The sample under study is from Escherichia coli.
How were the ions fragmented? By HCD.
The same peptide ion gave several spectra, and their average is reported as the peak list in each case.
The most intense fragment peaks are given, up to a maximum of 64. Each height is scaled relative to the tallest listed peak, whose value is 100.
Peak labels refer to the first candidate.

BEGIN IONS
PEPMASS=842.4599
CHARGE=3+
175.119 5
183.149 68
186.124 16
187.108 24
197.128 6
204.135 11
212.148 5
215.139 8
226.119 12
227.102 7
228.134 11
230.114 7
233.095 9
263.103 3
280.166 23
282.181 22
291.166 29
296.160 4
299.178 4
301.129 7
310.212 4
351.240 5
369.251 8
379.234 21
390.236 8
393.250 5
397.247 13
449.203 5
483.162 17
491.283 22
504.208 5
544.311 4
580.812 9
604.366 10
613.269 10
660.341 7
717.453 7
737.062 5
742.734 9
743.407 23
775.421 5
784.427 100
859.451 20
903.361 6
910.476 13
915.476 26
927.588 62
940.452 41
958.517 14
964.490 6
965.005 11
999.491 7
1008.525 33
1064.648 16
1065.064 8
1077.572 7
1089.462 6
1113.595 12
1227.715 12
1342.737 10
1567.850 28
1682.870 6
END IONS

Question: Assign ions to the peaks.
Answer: 186.124 = y2-H2O; 187.108 = b2; 197.128 = internal IT-H2O; 204.135 = y2; 215.139 = internal IT; 226.119 = internal PQ; 263.103 = internal FD; 282.181 = b3-H2O; 291.166 = y3; 301.129 = internal YH; 369.251 = a4; 379.234 = b4-H2O; 390.236 = y4; 397.247 = b4; 449.203 = internal SVFD; 491.283 = y5; 504.208 = internal PQDY; 544.311 = internal PLSVF; 604.366 = y6; 717.453 = y7; 742.734 = y20^3; 775.421 = y14-H2O^2; 784.427 = y14^2; 915.476 = y16^2; 927.588 = y9; 958.517 = b9; 965.005 = y17^2; 1008.525 = y18^2; 1064.648 = y10; 1065.064 = y19^2; 1113.595 = y20^2; 1227.715 = y11; 1342.737 = y12; 1567.850 = y14; 1682.870 = y15

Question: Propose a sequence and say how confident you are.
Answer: {"VSLPLSVFDPQDYHPLLITVSGK": "99%"}